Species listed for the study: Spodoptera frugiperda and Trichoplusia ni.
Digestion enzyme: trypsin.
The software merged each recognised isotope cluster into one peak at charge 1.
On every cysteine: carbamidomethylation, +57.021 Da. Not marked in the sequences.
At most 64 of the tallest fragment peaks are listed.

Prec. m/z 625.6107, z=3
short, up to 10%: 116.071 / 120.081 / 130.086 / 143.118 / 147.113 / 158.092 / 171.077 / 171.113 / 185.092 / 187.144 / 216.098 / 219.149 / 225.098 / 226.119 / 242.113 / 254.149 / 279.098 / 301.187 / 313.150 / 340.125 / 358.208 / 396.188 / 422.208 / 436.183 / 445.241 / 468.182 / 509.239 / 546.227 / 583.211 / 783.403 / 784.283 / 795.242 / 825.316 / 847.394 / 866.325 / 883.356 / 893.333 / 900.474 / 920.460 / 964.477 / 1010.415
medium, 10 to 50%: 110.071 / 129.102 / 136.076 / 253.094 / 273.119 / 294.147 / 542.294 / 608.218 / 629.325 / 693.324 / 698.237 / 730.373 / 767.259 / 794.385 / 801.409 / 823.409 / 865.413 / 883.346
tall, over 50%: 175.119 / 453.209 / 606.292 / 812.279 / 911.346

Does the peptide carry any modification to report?
Yep: oxidation on M17.

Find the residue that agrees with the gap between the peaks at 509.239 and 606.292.
Observed 97.053, residue mass 97.053, matched to proline (P).

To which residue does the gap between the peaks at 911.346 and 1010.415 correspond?
Observed 99.069, residue mass 99.068, matched to valine (V).

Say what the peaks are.
147.11 is y1 | 294.15 is y2 | 422.21 is y4 | 509.24 is y5 | 606.29 is y6 | 693.32 is y7 | 865.41 is y9 | 964.48 is y10 | 253.09 is b2 | 340.13 is b3 | 468.18 is b4 | 583.21 is b5 | 698.24 is b6 | 812.28 is b7 | 911.35 is b8 | 1010.42 is b9 | 129.10 is y1-18 | 130.09 is y1-17 | 301.19 is y3-64 | 358.21 is y4-64 | 445.24 is y5-64 | 542.29 is y6-64 | 629.33 is y7-64 | 730.37 is y8-64 | 801.41 is y9-64 | 847.39 is y9-18 | 900.47 is y10-64 | 893.33 is b8-18 | 225.10 is a2 | 784.28 is a7 | 883.36 is a8 | 143.12 is internal-VA-28 | 171.11 is internal-VA | 185.09 is internal-SP | 216.10 is internal-SQ | 242.11 is internal-PSG | 313.15 is internal-PSGA | 110.07 is imm(H)

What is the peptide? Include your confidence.
DHSQDDNVVATSPSGAM(+15.99)K (prob. 99%)